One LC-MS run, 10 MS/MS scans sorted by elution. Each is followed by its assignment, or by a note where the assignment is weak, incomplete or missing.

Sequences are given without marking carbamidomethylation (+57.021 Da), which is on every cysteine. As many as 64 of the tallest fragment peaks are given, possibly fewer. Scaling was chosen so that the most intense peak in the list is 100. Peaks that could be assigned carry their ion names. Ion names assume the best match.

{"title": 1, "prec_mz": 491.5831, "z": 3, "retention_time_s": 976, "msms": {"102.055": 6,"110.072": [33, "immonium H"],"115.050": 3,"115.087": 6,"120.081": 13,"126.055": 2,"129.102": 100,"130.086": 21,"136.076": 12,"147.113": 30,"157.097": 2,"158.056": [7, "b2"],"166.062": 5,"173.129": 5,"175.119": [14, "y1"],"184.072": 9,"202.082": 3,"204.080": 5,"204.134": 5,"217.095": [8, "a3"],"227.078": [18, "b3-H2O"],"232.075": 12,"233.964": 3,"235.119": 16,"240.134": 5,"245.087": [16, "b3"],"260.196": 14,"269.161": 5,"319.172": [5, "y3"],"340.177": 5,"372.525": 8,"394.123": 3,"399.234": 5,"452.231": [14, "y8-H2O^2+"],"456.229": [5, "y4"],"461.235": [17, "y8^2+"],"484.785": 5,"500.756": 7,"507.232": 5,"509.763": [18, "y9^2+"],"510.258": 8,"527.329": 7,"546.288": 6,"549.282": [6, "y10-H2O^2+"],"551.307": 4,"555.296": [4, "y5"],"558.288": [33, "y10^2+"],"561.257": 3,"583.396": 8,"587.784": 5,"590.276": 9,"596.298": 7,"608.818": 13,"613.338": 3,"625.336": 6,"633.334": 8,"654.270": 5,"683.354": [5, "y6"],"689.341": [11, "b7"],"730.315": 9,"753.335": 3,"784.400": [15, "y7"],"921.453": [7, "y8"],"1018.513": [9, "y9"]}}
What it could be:
1) (+43.01)-GGSLPPHTQVHGSR	confident, 99%
Cleavages seen: 11 of 13

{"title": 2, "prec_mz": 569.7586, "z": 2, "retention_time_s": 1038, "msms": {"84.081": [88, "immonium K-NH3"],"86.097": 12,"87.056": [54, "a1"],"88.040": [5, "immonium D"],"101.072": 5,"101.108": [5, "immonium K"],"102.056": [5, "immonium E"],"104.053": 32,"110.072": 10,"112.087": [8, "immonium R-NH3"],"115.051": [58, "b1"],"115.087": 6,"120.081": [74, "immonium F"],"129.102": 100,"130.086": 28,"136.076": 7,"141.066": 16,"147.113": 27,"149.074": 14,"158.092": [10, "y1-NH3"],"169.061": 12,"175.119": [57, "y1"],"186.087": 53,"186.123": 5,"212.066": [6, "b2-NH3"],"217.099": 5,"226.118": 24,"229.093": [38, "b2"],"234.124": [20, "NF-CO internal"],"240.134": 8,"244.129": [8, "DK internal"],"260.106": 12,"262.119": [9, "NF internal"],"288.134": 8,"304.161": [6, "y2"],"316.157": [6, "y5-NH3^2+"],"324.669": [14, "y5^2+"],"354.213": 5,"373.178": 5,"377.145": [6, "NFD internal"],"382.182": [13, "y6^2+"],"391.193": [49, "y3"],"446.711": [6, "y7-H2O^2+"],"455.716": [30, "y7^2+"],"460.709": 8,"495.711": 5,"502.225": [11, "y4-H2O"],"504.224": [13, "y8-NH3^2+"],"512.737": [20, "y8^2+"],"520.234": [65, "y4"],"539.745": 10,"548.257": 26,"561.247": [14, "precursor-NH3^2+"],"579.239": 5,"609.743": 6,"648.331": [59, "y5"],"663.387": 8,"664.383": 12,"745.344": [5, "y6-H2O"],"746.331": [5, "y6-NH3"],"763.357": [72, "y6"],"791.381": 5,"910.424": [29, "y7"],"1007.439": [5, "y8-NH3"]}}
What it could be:
1) (+43.01)-ANFDKESER	confident, 99%
Cleavages seen: 8 of 8

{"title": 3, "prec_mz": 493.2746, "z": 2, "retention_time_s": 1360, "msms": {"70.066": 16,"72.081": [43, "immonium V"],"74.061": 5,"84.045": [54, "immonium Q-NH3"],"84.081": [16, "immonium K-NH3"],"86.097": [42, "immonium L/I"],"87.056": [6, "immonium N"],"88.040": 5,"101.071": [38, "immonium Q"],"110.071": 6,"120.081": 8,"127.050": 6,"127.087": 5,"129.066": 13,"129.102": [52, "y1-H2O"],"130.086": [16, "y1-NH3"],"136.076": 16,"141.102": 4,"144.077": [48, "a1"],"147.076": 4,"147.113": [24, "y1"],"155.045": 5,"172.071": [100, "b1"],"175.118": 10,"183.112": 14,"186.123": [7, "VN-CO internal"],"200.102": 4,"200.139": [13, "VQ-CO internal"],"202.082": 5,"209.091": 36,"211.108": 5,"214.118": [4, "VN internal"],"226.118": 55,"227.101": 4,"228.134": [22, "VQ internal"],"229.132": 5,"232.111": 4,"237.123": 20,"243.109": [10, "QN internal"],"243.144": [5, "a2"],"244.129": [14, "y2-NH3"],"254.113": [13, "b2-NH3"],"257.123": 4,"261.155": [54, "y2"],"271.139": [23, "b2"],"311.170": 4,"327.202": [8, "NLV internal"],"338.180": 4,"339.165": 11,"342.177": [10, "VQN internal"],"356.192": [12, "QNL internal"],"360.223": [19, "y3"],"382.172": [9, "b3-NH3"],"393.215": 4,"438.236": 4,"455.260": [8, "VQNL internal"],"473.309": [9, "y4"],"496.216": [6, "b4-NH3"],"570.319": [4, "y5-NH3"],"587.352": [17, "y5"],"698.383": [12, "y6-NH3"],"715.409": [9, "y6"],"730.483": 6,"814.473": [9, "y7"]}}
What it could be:
1) (+43.01)-QVQNLVNK	confident, 99%
Cleavages seen: 7 of 7

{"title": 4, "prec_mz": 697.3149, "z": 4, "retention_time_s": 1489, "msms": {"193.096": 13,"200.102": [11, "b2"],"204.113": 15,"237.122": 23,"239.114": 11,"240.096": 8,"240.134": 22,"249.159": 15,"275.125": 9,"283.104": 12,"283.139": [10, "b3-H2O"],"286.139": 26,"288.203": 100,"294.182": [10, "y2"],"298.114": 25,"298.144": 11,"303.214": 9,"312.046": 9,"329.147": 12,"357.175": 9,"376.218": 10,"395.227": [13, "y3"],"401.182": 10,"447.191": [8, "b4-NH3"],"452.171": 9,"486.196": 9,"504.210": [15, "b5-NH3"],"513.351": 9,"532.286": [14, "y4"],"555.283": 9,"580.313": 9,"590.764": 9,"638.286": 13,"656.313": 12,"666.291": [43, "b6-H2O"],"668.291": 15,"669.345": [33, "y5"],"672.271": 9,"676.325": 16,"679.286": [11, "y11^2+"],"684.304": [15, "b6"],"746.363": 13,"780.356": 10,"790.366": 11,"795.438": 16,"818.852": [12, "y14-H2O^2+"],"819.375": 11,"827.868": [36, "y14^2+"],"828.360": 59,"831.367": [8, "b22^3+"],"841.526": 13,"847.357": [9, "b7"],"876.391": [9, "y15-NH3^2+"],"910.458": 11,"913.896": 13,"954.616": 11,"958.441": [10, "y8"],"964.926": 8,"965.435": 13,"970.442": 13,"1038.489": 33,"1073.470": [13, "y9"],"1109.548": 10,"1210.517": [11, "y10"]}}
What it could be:
1) QATYGYYLGNPAEFHDSSDHHTFK as its M+1 isotope	likely, 70%
2) QATYGYYLGN(+0.98)PAEFHDSSDHHTFK	unlikely, 20%

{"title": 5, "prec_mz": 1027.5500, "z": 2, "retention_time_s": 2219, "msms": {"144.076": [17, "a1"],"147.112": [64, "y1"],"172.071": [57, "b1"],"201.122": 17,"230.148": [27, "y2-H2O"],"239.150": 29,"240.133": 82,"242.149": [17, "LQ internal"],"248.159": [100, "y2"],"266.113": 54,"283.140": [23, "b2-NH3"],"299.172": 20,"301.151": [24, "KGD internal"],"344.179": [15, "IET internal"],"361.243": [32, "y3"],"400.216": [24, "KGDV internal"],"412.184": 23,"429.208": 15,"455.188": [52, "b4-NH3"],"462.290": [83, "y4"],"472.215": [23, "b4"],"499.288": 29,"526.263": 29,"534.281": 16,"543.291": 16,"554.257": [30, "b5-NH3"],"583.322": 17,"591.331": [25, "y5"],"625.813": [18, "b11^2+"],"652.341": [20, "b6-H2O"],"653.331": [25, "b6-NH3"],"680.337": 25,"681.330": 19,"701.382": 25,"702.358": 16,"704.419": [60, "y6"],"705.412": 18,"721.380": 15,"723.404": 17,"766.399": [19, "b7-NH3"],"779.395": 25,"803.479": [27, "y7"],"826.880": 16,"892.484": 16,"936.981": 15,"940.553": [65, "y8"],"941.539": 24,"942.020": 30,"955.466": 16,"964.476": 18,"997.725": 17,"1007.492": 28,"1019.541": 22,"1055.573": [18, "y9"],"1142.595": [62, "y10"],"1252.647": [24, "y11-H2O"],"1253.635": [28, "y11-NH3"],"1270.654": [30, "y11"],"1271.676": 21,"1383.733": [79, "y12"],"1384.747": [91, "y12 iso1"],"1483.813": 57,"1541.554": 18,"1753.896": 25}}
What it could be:
1) (+43.01)-QKGDVVLQSDHVIETLTK as its M+1 isotope	probable, 90%
Cleavages seen: 14 of 17

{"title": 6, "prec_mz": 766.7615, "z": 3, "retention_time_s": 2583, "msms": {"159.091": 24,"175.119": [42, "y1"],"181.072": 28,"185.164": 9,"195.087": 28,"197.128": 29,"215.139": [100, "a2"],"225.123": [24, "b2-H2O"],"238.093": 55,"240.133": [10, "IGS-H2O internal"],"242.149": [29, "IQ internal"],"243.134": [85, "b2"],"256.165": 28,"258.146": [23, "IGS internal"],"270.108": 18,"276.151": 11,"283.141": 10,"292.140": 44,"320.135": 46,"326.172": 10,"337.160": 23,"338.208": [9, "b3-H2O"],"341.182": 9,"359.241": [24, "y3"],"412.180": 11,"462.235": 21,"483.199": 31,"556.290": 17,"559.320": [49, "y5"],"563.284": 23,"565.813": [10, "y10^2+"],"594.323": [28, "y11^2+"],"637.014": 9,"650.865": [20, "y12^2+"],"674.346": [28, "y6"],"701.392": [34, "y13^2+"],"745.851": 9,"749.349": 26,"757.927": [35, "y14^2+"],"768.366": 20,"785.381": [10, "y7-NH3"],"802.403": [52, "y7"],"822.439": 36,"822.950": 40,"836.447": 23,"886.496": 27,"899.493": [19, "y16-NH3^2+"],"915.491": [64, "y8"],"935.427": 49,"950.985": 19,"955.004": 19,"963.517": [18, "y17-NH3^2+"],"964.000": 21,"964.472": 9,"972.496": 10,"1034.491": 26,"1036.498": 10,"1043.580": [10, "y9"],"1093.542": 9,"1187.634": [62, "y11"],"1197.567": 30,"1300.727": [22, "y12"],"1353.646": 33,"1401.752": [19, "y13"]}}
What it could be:
1) ELIQK(+43.01)ELTIGSKLQDAEIAR	possible, 55%
2) (+43.01)-ELIQKELTIGSKLQDAEIAR	possible, 40%

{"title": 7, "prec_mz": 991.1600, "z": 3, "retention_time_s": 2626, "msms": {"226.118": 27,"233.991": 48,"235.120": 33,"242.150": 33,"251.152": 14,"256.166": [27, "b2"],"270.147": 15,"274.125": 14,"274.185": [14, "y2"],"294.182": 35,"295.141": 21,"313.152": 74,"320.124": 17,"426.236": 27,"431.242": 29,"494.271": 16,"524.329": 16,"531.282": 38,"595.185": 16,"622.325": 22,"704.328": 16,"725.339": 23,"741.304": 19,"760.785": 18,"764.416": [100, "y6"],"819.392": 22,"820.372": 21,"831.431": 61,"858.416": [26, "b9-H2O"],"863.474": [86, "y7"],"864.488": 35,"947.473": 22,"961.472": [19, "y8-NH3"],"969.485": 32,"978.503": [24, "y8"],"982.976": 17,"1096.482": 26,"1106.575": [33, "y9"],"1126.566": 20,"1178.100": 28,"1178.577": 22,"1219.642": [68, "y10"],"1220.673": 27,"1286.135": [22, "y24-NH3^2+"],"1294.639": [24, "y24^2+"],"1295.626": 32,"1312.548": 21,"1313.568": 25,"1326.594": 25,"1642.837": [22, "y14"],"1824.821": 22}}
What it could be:
1) (+43.01)-VIQPHGGGSNPLEGTQHLQDVPYVMVR	probable, 90%
Cleavages seen: 9 of 26

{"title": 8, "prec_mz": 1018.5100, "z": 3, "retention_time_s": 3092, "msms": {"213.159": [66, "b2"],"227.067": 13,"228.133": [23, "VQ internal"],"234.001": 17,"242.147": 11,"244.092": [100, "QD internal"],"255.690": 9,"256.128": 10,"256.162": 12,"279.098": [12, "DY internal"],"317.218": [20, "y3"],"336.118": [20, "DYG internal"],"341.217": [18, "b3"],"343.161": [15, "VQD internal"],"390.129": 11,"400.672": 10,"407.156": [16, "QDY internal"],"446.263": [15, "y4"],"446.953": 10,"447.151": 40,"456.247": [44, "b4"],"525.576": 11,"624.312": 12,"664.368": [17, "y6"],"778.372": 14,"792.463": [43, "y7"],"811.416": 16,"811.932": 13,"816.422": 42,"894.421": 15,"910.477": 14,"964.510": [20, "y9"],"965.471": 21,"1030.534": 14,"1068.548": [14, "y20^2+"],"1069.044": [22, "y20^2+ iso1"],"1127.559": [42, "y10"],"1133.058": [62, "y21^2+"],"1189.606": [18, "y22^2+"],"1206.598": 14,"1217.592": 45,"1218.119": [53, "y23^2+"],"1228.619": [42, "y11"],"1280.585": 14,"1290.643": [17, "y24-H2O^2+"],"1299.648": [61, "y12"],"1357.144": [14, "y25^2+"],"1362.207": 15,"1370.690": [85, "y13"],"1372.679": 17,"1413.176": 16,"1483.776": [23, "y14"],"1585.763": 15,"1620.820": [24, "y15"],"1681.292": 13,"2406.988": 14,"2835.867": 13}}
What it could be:
1) LVQDYGLESEVAQ(+0.98)HLAATYGDKAFEVAK	confident, 99%
Cleavages seen: 18 of 27

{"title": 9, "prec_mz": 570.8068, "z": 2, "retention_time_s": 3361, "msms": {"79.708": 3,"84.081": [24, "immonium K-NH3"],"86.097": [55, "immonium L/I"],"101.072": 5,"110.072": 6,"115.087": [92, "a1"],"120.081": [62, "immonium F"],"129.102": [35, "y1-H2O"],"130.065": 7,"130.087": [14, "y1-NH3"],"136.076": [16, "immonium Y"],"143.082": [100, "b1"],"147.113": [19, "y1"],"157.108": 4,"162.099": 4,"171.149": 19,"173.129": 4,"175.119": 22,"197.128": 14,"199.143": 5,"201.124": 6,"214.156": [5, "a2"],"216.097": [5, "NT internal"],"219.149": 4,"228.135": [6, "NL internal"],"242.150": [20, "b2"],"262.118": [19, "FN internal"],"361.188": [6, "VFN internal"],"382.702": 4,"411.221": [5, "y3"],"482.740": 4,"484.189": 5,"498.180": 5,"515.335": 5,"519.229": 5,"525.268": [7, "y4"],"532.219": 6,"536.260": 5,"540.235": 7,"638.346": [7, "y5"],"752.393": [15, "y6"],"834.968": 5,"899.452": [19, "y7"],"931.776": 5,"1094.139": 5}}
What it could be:
1) (+43.01)-VVFNLNTYK	confident, 99%
Cleavages seen: 7 of 8

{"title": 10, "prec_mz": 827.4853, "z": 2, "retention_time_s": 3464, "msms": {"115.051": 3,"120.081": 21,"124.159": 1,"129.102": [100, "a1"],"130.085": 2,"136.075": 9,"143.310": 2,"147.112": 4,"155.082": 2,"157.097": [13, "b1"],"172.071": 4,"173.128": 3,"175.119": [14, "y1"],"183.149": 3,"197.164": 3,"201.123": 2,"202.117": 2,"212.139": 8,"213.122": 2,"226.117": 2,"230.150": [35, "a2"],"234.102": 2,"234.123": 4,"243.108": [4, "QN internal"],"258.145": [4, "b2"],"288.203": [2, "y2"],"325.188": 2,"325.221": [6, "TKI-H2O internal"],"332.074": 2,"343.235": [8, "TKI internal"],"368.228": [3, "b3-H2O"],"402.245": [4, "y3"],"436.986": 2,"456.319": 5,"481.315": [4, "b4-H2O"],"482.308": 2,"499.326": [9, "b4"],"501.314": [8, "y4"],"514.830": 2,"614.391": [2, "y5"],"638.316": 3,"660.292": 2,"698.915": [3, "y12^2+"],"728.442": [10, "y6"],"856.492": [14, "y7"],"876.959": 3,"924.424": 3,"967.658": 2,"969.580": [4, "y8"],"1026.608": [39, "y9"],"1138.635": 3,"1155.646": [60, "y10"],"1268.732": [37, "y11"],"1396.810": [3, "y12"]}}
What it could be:
1) (+43.01)-LTKIEGLQNLVNLR	confident, 99%
Cleavages seen: 13 of 13

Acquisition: The sample derives from Homo sapiens. Recorded for this sample: material: lung tissue; clinical group: lung squamous cell carcinoma tumor; method: label-free LC-MS/MS, Q Exactive, basic reversed-phase fractionation; fraction: bRPLC fraction 06. The protease here was trypsin. These are HCD spectra.